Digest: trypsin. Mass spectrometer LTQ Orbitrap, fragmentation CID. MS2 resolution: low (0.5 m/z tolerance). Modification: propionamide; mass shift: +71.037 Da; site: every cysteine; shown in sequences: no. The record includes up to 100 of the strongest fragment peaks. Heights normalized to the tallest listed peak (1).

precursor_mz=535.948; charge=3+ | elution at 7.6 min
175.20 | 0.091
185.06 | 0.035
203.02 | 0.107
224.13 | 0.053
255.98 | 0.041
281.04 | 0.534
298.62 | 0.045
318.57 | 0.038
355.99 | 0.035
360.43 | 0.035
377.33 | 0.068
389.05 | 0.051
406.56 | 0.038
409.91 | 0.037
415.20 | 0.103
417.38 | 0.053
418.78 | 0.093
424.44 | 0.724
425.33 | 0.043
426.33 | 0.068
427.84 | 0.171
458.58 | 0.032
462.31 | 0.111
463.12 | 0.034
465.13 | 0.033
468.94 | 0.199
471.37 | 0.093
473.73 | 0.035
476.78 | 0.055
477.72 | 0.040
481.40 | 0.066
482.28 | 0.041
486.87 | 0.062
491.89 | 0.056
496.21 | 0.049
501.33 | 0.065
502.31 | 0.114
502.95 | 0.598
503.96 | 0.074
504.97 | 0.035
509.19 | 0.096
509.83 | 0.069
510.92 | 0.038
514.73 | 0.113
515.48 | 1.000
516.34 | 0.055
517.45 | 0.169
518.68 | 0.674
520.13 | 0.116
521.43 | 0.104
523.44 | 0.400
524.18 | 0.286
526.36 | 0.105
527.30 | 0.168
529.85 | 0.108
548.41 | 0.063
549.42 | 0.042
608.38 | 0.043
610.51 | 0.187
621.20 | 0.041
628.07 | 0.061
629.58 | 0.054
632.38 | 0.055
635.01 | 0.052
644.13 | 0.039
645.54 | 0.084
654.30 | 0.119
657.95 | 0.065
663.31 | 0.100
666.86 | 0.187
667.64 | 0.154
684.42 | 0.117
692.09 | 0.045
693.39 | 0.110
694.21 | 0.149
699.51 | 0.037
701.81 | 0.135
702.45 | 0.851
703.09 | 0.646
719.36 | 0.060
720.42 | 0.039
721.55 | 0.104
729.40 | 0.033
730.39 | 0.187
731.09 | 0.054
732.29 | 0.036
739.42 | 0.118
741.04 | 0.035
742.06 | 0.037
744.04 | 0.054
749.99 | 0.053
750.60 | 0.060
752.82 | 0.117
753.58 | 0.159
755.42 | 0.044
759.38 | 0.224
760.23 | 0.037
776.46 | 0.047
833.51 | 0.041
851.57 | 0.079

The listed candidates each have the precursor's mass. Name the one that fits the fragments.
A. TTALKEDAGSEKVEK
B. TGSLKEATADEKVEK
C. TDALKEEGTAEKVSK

Candidate A, TTALKEDAGSEKVEK. b and y ions matched in the spectrum: 17 for A, 7 for B and 6 for C.

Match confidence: firm, 99%
Peak identities:
632.38 y(5)
719.36 y(6)
776.46 y(7)
424.44 y(8)++
610.51 y(11)++
666.86 y(12)++
702.45 y(13)++
752.82 y(14)++
203.02 b(2)
515.48 b(5)
759.38 b(7)
730.39 b(14)++
721.55 b(14)-H2O++
175.20 a(2)
516.34 b(5) isotope
760.23 b(7) isotope